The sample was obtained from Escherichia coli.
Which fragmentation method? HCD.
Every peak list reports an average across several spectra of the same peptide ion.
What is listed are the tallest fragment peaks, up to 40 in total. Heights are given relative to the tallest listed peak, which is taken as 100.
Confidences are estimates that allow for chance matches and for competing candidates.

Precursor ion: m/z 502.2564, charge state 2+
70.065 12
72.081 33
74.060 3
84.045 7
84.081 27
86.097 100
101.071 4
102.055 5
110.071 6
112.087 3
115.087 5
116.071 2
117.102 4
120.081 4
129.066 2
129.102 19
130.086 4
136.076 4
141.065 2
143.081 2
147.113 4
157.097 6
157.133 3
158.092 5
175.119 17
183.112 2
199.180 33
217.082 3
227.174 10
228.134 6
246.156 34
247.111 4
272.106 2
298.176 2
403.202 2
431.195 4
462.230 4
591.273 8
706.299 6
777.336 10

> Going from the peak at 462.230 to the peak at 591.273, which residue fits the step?
With a residue mass of 129.043, glutamate (E) matches the gap of 129.043.

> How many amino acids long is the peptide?
Number of residues: 9.

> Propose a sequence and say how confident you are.
1. LLAN(deam)ETDAR (confident, 99%)

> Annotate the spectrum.
86.097 = immonium L/I; 246.156 = y2+; 199.180 = a2+; 175.119 = y1+; 777.336 = y7+; 227.174 = b2+; 591.273 = y5+; 84.045 = immonium E-H2O; 706.299 = y6+; 102.055 = immonium E; 158.092 = y1-NH3+; 462.230 = y4+; 112.087 = immonium R-NH3; 74.060 = immonium T; 217.082 = internal TD